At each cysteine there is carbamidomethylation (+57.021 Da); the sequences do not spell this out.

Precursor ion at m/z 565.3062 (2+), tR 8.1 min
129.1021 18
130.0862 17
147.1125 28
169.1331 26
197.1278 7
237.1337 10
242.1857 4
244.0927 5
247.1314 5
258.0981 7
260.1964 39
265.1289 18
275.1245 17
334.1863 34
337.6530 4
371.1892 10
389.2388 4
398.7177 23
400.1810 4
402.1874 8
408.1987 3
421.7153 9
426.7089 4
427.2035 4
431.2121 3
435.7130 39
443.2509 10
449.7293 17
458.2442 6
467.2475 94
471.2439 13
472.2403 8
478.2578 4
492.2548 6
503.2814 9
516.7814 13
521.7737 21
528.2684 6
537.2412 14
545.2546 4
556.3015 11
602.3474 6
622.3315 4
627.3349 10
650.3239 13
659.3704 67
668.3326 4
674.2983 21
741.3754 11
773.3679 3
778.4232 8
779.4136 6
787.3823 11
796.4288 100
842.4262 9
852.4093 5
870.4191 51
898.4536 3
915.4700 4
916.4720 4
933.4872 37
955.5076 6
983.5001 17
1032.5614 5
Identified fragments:
- y1-H2O, 129.1021
- y1-NH3, 130.0862
- y1, 147.1125
- a2, 169.1331
- b2, 197.1278
- int(VH), 237.1337
- y2-H2O, 242.1857
- int(NQ(+0.98)), 244.0927
- int(HH-CO), 247.1314
- y2, 260.1964
- int(HH), 275.1245
- b3, 334.1863
- b7^2, 371.1892
- y3, 389.2388
- y7^2, 398.7177
- int(GVNQ(+0.98)), 400.1810
- int(HGVN), 408.1987
- b8-H2O^2, 426.7089
- b8-NH3^2, 427.2035
- int(VHHG), 431.2121
- b8^2, 435.7130
- a4, 443.2509
- y8^2, 467.2475
- b4, 471.2439
- b9^2, 492.2548
- y4, 503.2814
- y9^2, 516.7814
- b5, 528.2684
- prec-H2O^2, 556.3015
- y5, 602.3474
- b6, 627.3349
- y6, 659.3704
- b7, 741.3754
- y7, 796.4288
- a8, 842.4262
- b8-H2O, 852.4093
- b8, 870.4191
- y8, 933.4872
- a9, 955.5076
- b9, 983.5001
- y9, 1032.5614
Plausible peptides:
1. PVHHGVNQ(+0.98)LK: 0.99
Modifications: deamidation on Q8
Formula: C50H80N16O14
Monoisotopic mass: 1128.6040 Da
Precursor mass error: -5.4 ppm
Cleavages seen: 9 of 9
Protein match: Large ribosomal subunit protein eL15 (RPL15, P61313)
Position in protein: 84-93
Species: Homo sapiens
Measured neutral mass: 1128.598 Da
Residues the ladder does not order: none

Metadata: Sample from Homo sapiens. Conditions of this sample: run type: fraction series; strain: HEK293; material: cells; fraction: 23. Proteolysis was carried out with trypsin. Tandem mass spectra were obtained by HCD.